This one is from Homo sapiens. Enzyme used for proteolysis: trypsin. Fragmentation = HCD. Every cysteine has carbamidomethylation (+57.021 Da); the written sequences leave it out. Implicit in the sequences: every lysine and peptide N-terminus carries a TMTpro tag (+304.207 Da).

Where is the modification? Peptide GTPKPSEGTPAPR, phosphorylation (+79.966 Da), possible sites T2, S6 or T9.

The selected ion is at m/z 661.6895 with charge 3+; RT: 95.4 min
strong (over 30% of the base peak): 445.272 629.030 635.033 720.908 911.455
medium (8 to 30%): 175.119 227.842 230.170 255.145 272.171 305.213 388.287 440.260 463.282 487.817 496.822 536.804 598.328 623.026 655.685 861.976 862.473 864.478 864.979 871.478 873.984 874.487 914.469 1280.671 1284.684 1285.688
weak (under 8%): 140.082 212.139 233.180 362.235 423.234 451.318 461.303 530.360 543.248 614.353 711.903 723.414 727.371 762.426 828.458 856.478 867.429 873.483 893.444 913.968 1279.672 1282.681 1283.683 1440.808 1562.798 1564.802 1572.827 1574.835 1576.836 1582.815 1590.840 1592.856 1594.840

T2 is the modified position, so the peptide reads GT[+79.9663]PKPSEGTPAPR. Putting the modification on T2 matches b4++ at 536.804, y11++ at 720.908 and y9+ at 911.455; putting it on S6 does not. Looking at y6+ at 598.328, y11++ at 720.908 and y9+ at 911.455, the match is with T2, not with T9.

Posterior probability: 99%
Peak annotations: y1+ at 175.119, y2+ at 272.171, y4+ at 440.260, y6+ at 598.328, y7+ at 727.371, y9+ at 911.455, y11+ at 1440.808, y11++ at 720.908, b1+ at 362.235, b2+ at 543.248, b4++ at 536.804, y2-NH3+ at 255.145, y4-NH3+ at 423.234, y9-H2O+ at 893.444, y11-H2O++ at 711.903, y12-H3PO4++ at 762.426, b2-H3PO4+ at 445.272, b4-H3PO4++ at 487.817, b9-H3PO4++ at 723.414, prec-H3PO4+++ at 629.030, prec-H2O+++ at 655.685, int. PK at 530.360, cleaved tag at 305.213